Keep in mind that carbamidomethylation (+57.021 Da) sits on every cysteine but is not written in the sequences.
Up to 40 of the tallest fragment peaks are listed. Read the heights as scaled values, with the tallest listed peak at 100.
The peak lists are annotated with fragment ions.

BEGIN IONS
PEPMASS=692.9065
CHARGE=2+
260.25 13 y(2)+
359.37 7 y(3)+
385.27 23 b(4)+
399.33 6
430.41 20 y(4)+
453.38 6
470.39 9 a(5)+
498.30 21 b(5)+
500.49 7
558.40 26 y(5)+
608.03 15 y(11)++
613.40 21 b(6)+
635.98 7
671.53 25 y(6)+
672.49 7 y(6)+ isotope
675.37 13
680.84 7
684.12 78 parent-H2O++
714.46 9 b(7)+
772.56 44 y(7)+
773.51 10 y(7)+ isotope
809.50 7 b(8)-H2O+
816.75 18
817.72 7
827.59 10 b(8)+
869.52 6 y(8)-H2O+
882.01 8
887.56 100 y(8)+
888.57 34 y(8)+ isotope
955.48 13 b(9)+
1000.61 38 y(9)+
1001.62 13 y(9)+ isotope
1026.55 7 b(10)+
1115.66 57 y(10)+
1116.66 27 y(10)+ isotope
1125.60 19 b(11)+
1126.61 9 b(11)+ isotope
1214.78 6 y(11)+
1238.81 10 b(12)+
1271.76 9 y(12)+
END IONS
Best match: IGVDLDTLQAVLK (prob. 0.99)
Modified residues: none | Chemical formula: C62H109N15O20 | Explained intensity: 90% | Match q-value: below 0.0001 | Measured neutral mass: 1383.798 Da | Residues whose order the peaks leave open: none

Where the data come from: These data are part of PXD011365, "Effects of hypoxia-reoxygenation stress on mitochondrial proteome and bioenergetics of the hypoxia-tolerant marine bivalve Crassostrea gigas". The material is from Magallana gigas. Conditions of this sample: material: gill mitochondria; extract: phosphoprotein-enriched mitochondrial proteins. The protease used was trypsin. Fragment m/z values are accurate only to about 0.5.